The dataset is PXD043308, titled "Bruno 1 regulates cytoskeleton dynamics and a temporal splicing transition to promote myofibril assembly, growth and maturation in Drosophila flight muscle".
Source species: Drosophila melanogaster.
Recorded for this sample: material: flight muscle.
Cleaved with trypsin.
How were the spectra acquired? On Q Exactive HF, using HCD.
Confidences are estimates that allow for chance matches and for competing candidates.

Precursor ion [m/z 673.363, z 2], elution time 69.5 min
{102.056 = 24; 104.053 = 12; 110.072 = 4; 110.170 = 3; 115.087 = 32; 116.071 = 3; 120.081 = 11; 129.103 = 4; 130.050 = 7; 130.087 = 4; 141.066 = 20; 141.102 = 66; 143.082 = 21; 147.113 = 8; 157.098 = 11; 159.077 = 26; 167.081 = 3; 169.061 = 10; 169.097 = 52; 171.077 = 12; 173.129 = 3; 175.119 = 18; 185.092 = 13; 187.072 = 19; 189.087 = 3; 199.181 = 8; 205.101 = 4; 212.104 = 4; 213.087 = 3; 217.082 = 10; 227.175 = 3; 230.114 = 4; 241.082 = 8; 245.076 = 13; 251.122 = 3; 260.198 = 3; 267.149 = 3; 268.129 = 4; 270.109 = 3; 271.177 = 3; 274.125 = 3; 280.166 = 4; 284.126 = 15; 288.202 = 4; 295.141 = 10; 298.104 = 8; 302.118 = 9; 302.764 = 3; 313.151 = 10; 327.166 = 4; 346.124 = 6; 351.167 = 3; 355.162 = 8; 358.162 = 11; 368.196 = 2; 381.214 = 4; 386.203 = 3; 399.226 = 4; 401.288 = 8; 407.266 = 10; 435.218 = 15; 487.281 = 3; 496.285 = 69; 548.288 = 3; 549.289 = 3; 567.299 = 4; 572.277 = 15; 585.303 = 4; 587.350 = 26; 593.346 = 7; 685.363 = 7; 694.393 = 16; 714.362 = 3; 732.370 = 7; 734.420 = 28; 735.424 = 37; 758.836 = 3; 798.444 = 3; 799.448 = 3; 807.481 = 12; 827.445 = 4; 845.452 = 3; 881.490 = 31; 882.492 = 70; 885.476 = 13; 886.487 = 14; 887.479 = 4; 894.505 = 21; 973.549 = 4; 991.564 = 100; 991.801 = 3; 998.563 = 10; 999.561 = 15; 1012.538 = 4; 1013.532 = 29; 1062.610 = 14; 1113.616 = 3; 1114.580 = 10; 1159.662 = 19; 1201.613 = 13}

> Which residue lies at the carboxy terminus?
K = lysine.

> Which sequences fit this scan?
GEPAPSLTWFLK (prob. 99%)

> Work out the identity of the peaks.
147.113: y1
260.198: y2
407.266: y3
593.346: y4
694.393: y5
807.481: y6
894.505: y7
991.564: y8
496.285: y8^2+
1062.610: y9
1159.662: y10
187.072: b2
284.126: b3
355.162: b4
129.103: y1-H2O
130.087: y1-NH3
973.549: y8-H2O
487.281: y8-H2O^2+
169.061: b2-H2O
159.077: a2
327.166: a4
399.226: internal PSLT
548.288: internal LTWF
585.303: internal PSLTW
732.370: internal PSLTWF
102.056: imm E
120.081: imm F
Apparently also in the isolation window: AASTMFFGELLR [z=2] - b2 143.082, y1 175.119, b3 230.114, y2 288.202, y3 401.288, y5 587.350, y6 734.420, y7 881.490